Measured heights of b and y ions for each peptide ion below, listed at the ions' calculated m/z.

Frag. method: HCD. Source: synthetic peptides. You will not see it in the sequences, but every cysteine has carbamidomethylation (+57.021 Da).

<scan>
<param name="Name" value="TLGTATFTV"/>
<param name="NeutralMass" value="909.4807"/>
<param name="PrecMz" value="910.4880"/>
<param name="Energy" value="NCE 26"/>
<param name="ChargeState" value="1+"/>
<mass_to_charge>692.36 545.29 444.25 793.41 696.36 219.13 467.25 373.21 538.29 366.20 215.14 272.16 639.33 809.44</mass_to_charge>
<int>100.0 81.2 69.6 61.9 54.0 37.1 33.0 31.8 28.1 24.2 17.9 14.8 14.3 4.7</int>
<ann>"b7" "b6" "b5" "b8" "y7" "y2" "y4" "b4" "y5" "y3" "b2" "b3" "y6" "y8"</ann>
</scan>

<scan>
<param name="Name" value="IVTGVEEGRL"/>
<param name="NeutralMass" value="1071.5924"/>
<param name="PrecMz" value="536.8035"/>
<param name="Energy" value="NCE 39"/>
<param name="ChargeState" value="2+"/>
<mass_to_charge>860.45 603.31 759.40 213.16 345.22 474.27 959.52 702.38 941.51 471.26 314.21 371.23 288.20 132.10 351.69</mass_to_charge>
<int>100.0 35.8 35.7 29.9 21.7 20.7 12.8 11.6 2.8 2.5 2.5 2.0 1.4 0.9 0.4</int>
<ann>"y8" "y5" "y7" "b2" "y3" "y4" "y9" "y6" "b9" "b9++" "b3" "b4" "y2" "y1" "y6++"</ann>
</scan>

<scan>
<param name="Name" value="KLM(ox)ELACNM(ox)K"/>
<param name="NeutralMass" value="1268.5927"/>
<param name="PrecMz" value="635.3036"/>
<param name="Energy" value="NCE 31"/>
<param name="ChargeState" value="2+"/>
<mass_to_charge>639.26 242.19 1028.42 568.22 881.39 702.39 752.34 294.15 631.35 147.11 408.19 976.46 1141.51 862.42 389.22 518.26 514.71 562.25 351.70 1123.49 488.73 431.71 316.18</mass_to_charge>
<int>100.0 59.0 58.7 57.8 57.2 55.2 53.0 47.9 47.4 41.9 40.4 40.2 39.4 30.6 29.4 26.0 15.9 12.5 10.4 8.5 5.4 3.1 3.0</int>
<ann>"y5" "b2" "y8" "y4" "y7" "b6" "y6" "y2" "b5" "y1" "y3" "b8" "y9" "b7" "b3" "b4" "y8++" "b9++" "b6++" "b9" "b8++" "b7++" "b5++"</ann>
</scan>